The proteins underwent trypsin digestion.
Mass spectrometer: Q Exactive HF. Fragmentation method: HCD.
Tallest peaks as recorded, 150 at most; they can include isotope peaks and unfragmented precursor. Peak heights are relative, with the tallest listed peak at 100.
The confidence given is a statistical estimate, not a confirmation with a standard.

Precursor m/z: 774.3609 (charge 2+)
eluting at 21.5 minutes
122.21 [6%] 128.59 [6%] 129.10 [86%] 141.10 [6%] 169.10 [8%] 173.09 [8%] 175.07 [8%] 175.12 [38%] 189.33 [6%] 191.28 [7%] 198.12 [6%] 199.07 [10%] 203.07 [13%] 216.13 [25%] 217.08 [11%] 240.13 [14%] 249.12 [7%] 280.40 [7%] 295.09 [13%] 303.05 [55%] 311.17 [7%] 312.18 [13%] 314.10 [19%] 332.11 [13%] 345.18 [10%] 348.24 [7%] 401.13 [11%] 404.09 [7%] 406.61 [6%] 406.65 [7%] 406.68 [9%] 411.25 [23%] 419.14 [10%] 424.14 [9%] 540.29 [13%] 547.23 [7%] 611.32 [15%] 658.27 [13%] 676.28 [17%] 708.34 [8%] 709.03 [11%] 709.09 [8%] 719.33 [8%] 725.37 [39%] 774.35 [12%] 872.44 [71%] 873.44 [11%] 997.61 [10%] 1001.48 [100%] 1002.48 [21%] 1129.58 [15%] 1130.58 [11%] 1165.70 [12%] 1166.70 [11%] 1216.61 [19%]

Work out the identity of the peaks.
y(1) at 175.12 | y(2) at 312.18 | y(3) at 411.25 | y(4) at 540.29 | y(5) at 611.32 | y(6) at 725.37 | y(7) at 872.44 | y(8) at 1001.48 | y(9) at 1129.58 | y(10) at 1216.61 | b(2) at 203.07 | b(3) at 332.11 | b(4) at 419.14 | b(5) at 547.23 | b(6) at 676.28 | y(6)-NH3 at 708.34 | b(3)-H2O at 314.10 | b(4)-H2O at 401.13 | b(6)-H2O at 658.27 | a(2) at 175.07 | int(SK-H2O) at 198.12 | int(SE-H2O) at 199.07 | int(SK) at 216.13 | int(SE) at 217.08 | int(ESK) at 345.18 | y(7) isotope at 873.44 | y(8) isotope at 1002.48 | y(9) isotope at 1130.58

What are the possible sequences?
  DSESKEFNAEVHR (very high, 99%)

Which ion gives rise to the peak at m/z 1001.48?
mz=1001.48; ion=y(8); description=the last 8 residues (EFNAEVHR), charge 1+

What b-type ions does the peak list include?
b2, b3, b4, b5 and b6.

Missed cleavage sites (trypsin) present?
1 altogether: after K5.